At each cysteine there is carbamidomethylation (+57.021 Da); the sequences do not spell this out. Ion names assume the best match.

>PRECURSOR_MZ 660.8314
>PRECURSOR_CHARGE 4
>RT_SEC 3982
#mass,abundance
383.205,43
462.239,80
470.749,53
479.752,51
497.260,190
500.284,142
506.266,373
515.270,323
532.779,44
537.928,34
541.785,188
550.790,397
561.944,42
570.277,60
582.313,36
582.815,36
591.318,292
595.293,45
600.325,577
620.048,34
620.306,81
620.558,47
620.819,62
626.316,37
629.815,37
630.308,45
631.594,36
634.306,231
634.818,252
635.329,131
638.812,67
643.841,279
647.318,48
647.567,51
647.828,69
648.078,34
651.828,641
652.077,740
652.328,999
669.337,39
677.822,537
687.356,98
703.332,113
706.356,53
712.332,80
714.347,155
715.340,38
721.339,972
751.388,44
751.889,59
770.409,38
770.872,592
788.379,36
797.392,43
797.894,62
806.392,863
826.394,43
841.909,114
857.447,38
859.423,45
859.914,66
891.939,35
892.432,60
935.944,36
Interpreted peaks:
500.284 y4
383.205 y7++
462.239 y9++
570.277 y11++
634.306 y12++
677.822 y13++
721.339 y14++
770.872 y15++
806.392 y16++
537.928 y16+++
841.909 y17++
892.432 y18++
595.293 y18+++
935.944 y19++
857.447 b8
479.752 b9++
515.270 b10++
550.790 b11++
600.325 b12++
643.841 b13++
687.356 b14++
751.388 b15++
859.423 b17++
714.347 b22+++
712.332 y14-H2O++
797.392 y16-H2O++
470.749 b9-H2O++
506.266 b10-H2O++
541.785 b11-H2O++
591.318 b12-H2O++
635.329 b13-NH3++
751.889 b15++ M+1
797.894 y16-H2O++ M+1
Top candidate: SRSQTPLSTAAVSSQDTASHGAPLDR (0.90)
Modifications: none; Calculated monoisotopic mass: 2639.2899 Da; Protein: Regulating synaptic membrane exocytosis protein 1 (Rims1, Q99NE5); Location: 239-264; Observed mass: 2639.296 Da; Residues whose order the peaks leave open: S1-L7, D16-T17, A18-S19, H20-A22, P23-R26

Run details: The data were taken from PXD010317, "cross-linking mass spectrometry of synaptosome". Biological source: Mus musculus. Cross-linking mass spectrometry with the MS-cleavable cross-linker DSSO was used to map protein-protein interactions and complex architecture in synaptosome and microsome fractions from mouse hippocampus and cerebellum. Each preparation was fractionated by strong cation exchange and the later, higher-charged fractions were analysed by LC-MS. Sample conditions: run type: fraction series; strain: C57BL/6; material: cerebellum; extract: synaptosome fraction; treatment: DSSO cross-linking; fraction: SCX fraction 18. Digested with trypsin. Fragment spectra were generated by CID and measured on LTQ Orbitrap Elite.